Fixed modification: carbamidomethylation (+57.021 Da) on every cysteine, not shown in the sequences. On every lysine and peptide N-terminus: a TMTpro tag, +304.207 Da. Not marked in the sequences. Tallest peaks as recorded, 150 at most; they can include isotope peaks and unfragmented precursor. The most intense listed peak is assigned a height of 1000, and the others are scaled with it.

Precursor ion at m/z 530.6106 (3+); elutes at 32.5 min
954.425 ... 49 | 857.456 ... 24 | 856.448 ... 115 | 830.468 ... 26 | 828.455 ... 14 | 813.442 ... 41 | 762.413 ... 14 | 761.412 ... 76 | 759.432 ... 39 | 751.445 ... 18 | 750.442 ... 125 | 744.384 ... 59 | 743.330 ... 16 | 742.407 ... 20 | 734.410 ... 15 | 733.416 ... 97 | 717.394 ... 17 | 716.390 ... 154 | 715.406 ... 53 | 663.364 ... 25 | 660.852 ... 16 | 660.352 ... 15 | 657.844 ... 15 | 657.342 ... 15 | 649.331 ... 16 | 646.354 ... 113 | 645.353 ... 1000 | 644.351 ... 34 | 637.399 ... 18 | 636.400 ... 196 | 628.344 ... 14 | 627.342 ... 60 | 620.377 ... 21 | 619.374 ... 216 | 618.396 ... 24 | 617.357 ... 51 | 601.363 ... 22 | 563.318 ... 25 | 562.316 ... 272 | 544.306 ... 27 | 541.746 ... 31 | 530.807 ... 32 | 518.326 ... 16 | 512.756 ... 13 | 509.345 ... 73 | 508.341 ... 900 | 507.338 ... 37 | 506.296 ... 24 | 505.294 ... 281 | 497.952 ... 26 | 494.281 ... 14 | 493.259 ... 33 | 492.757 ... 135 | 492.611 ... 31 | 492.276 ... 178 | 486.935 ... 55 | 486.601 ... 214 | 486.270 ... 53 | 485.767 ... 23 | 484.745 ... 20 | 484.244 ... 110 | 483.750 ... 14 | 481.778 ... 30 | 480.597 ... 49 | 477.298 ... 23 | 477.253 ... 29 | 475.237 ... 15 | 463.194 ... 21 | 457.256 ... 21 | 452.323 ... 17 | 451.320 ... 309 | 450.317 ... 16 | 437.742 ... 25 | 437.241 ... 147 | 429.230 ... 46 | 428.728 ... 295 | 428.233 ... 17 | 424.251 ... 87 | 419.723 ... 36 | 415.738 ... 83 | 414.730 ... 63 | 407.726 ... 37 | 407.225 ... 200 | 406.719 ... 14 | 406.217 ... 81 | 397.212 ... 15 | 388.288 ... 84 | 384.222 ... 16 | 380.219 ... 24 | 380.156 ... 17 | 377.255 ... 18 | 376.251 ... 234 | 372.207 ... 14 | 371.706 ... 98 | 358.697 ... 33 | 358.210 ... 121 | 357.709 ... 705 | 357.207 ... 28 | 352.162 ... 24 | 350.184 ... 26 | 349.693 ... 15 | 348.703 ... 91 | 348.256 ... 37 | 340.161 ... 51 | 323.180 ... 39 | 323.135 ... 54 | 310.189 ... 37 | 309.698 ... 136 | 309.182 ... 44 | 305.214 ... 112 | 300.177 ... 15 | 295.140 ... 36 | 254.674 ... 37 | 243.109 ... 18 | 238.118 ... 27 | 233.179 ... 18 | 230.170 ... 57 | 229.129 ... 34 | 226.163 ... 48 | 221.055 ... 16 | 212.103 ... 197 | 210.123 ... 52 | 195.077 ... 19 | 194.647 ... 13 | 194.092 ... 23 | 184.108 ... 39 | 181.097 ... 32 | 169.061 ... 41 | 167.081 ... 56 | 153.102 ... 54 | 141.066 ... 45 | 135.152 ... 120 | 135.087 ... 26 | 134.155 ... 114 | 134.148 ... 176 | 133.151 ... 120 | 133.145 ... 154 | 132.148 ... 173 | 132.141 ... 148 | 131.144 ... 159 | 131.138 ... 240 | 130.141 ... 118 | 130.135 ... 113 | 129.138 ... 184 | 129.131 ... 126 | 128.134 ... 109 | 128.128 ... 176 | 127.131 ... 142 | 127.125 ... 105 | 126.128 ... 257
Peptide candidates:
1. AEGT(+79.97)PNQGK (firm)
PTMs: phosphorylation on T4; Chemical formula: C52[13C]14H111N14[15N]4O24P; Calculated monoisotopic mass: 1588.8107 Da; Backbone bonds with an ion: 8 of 8; From protein: Ribosome-binding protein 1 (RRBP1, Q9P2E9)
Interpreted peaks:
126.128  reporter
127.125  reporter
127.131  reporter
128.128  reporter
128.134  reporter
129.131  reporter
129.138  reporter
130.135  reporter
130.141  reporter
131.138  reporter
131.144  reporter
132.141  reporter
132.148  reporter
133.145  reporter
133.151  reporter
134.148  reporter
134.155  reporter
135.152  reporter
184.108  internal PN-CO
212.103  internal PN
226.163  y1²⁺
243.109  internal NQ
254.674  y2²⁺
305.214  whole tag
340.161  internal PNQ
348.256  a1
376.251  b1
377.255  b1 iso1
415.738  y5-NH3²⁺
424.251  y5²⁺
451.320  y1
452.323  y1 iso1
477.298  a2
494.281  y7-H3PO4²⁺
497.952  parent-H3PO4³⁺
505.294  b2
506.296  b2 iso1
508.341  y2
509.345  y2 iso1
544.306  b3-H2O
562.316  b3
563.318  b3 iso1
619.374  y3-NH3
620.377  y3-NH3 iso1
636.400  y3
637.399  y3 iso1
645.353  b4-H3PO4
646.354  b4-H3PO4 iso1
733.416  y4-NH3
742.407  b5-H3PO4
743.330  b4
750.442  y4
751.445  y4 iso1
830.468  y5-NH3
856.448  b6-H3PO4
857.456  b6-H3PO4 iso1
954.425  b6

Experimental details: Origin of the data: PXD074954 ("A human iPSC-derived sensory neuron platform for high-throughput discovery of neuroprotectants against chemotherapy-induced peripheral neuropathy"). The sample under study is from Homo sapiens. Experimental condition: run type: fraction series; extract: Fe-NTA phosphopeptide enrichment; fraction: 2. The enzyme used for digestion was trypsin. The mass spectrometer used was Orbitrap Ascend, with HCD as the fragmentation method.